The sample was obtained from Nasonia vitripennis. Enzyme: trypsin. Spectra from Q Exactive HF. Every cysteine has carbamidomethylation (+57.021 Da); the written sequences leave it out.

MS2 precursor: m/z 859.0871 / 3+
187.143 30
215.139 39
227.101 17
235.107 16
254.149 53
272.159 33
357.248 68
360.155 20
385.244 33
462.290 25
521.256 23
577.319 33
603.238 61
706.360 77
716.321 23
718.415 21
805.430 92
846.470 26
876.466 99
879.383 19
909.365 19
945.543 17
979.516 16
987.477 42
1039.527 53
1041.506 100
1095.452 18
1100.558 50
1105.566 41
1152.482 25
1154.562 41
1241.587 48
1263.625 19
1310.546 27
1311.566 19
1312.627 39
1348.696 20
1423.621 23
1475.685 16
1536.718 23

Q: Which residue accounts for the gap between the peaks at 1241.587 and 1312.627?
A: The step is 71.040; alanine (A) has residue mass 71.037 and matches it.

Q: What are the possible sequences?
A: ITGIPFDQDLYASDYAVEDTTLK
Assignment confidence: 0.99

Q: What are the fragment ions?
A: 462.29 y4 | 577.32 y5 | 706.36 y6 | 805.43 y7 | 876.47 y8 | 1039.53 y9 | 1154.56 y10 | 1241.59 y11 | 1312.63 y12 | 1475.69 y13 | 215.14 b2 | 272.16 b3 | 385.24 b4 | 987.48 b9 | 1100.56 b10 | 1263.63 b11 | 1536.72 b14 | 254.15 b3-H2O | 187.14 a2 | 357.25 a4 | 235.11 YA internal | 360.16 PFD internal | 603.24 PFDQD internal | 716.32 PFDQDL internal

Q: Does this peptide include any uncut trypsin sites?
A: No site was missed.

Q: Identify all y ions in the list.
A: y4, y5, y6, y7, y8, y9, y10, y11, y12 and y13.

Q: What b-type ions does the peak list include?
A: b2, b3, b4, b9, b10, b11 and b14.

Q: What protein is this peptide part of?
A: Peptidase M24 domain-containing protein (A0A7M7Q978), residues 331 to 353.